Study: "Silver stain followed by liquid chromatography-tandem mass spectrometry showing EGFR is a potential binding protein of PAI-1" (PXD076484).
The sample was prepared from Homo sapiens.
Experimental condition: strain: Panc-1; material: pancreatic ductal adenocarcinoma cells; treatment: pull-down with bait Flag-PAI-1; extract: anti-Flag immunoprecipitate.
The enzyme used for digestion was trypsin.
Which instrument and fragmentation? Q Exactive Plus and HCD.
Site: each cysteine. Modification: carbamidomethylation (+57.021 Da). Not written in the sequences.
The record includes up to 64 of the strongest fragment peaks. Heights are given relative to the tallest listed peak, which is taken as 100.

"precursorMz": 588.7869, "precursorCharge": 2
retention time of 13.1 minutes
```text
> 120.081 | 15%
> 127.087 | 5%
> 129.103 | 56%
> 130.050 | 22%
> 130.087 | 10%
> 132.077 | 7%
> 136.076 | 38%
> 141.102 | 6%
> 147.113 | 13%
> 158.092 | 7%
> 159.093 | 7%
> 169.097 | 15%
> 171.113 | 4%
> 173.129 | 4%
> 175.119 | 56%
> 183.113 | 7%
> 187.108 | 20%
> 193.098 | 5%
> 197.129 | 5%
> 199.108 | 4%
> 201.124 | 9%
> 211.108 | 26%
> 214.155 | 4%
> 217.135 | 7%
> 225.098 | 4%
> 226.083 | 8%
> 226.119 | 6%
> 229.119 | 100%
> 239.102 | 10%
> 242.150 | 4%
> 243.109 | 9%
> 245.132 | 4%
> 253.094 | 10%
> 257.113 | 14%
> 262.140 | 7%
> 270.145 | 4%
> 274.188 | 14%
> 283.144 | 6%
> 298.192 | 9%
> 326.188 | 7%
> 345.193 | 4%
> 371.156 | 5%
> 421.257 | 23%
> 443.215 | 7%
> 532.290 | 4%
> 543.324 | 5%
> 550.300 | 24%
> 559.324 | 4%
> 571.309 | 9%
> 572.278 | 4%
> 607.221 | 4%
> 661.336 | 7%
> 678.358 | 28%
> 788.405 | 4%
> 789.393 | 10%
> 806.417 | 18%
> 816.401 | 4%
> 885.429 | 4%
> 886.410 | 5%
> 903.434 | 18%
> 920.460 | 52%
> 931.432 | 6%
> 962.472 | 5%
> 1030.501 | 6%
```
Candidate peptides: {"(ac)-DVNQQEFVR": "moderate"}
Measured neutral mass: 1175.559 Da
Matched peaks:
```text
> 120.081 | 15% = immonium F
> 127.087 | 5% = unassigned
> 129.103 | 56% = unassigned
> 130.050 | 22% = a1+
> 130.087 | 10% = unassigned
> 132.077 | 7% = unassigned
> 136.076 | 38% = unassigned
> 141.102 | 6% = unassigned
> 147.113 | 13% = unassigned
> 158.092 | 7% = y1-NH3+
> 159.093 | 7% = unassigned
> 169.097 | 15% = unassigned
> 171.113 | 4% = unassigned
> 173.129 | 4% = unassigned
> 175.119 | 56% = y1+
> 183.113 | 7% = unassigned
> 187.108 | 20% = unassigned
> 193.098 | 5% = unassigned
> 197.129 | 5% = unassigned
> 199.108 | 4% = unassigned
> 201.124 | 9% = unassigned
> 211.108 | 26% = unassigned
> 214.155 | 4% = unassigned
> 217.135 | 7% = unassigned
> 225.098 | 4% = unassigned
> 226.083 | 8% = unassigned
> 226.119 | 6% = unassigned
> 229.119 | 100% = a2+
> 239.102 | 10% = b2-H2O+
> 242.150 | 4% = unassigned
> 243.109 | 9% = internal-NQ
> 245.132 | 4% = unassigned
> 253.094 | 10% = unassigned
> 257.113 | 14% = b2+
> 262.140 | 7% = unassigned
> 270.145 | 4% = unassigned
> 274.188 | 14% = y2+
> 283.144 | 6% = unassigned
> 298.192 | 9% = unassigned
> 326.188 | 7% = unassigned
> 345.193 | 4% = unassigned
> 371.156 | 5% = b3+
> 421.257 | 23% = y3+
> 443.215 | 7% = unassigned
> 532.290 | 4% = y4-H2O+
> 543.324 | 5% = unassigned
> 550.300 | 24% = y4+
> 559.324 | 4% = unassigned
> 571.309 | 9% = unassigned
> 572.278 | 4% = unassigned
> 607.221 | 4% = unassigned
> 661.336 | 7% = y5-NH3+
> 678.358 | 28% = y5+
> 788.405 | 4% = y6-H2O+
> 789.393 | 10% = y6-NH3+
> 806.417 | 18% = y6+
> 816.401 | 4% = unassigned
> 885.429 | 4% = unassigned
> 886.410 | 5% = unassigned
> 903.434 | 18% = y7-NH3+
> 920.460 | 52% = y7+
> 931.432 | 6% = unassigned
> 962.472 | 5% = unassigned
> 1030.501 | 6% = unassigned
```